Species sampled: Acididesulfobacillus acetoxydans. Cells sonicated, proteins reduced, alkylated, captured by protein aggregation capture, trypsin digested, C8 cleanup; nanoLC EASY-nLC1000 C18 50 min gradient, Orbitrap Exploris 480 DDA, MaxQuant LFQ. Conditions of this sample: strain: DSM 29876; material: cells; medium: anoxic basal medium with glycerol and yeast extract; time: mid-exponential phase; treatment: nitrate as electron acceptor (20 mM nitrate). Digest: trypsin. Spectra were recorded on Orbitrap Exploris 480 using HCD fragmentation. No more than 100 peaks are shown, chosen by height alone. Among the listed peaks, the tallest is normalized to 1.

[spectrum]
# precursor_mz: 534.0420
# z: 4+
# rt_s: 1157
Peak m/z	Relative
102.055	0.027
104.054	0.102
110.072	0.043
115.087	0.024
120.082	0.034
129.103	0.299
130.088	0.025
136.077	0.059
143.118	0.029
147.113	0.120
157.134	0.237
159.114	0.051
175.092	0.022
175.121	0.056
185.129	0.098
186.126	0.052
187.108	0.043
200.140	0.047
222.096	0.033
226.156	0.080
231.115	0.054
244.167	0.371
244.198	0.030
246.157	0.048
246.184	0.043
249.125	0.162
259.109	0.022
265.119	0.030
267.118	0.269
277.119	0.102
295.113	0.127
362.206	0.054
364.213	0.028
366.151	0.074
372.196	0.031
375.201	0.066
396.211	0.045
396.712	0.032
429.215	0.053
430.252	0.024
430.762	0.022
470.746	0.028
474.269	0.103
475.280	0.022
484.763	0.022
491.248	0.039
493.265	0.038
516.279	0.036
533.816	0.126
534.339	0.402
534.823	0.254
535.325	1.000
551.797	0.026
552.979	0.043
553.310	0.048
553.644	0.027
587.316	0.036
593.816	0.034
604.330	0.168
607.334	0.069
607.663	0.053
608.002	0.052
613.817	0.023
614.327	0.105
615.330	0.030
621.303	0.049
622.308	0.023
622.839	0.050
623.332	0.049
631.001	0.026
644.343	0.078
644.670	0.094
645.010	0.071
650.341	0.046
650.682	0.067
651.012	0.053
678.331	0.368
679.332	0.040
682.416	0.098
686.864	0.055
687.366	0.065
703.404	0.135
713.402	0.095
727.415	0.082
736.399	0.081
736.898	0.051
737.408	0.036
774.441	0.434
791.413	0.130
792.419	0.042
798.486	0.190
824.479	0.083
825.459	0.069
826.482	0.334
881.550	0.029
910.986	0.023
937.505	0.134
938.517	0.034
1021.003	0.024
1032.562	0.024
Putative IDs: {"ALEYGKVQAAAGDTVRQEVK": "confident"}
PTMs: none
Calculated mass: 2132.1226 Da
Intensity explained: 21%
Measured neutral mass: 2132.139 Da
Order not fixed by the main ion series: A1-L2, G5-K6, G12-D13, T14-E18
What each peak is:
mz,ion
102.055,immonium E
129.103,y1-H2O
130.088,y1-NH3
136.077,immonium Y
147.113,y1
157.134,a2
185.129,b2
246.184,y2
430.252,y7 2+
516.279,b10 2+
551.797,b11 2+
552.979,y16 3+
553.310,y16 3+ 13C
553.644,y16 3+ 13C2
587.316,y11 2+
607.334,y17 3+
613.817,y12-H2O 2+
614.327,y12-NH3 2+
622.839,y12 2+
644.343,b6-H2O
650.341,y18 3+
650.682,y18 3+ 13C
651.012,y18 3+ 13C2
686.864,y13 2+
687.366,y13 2+ 13C
736.399,y14 2+
736.898,y14 2+ 13C
Probable co-eluting peptide: MYAVIETGGK, charge 2, m/z 534.78; its peaks: b2 295.113, y4 362.206, b3 366.151, y5 491.248, y6 604.330, y7 703.404, y8 774.441, y9 937.505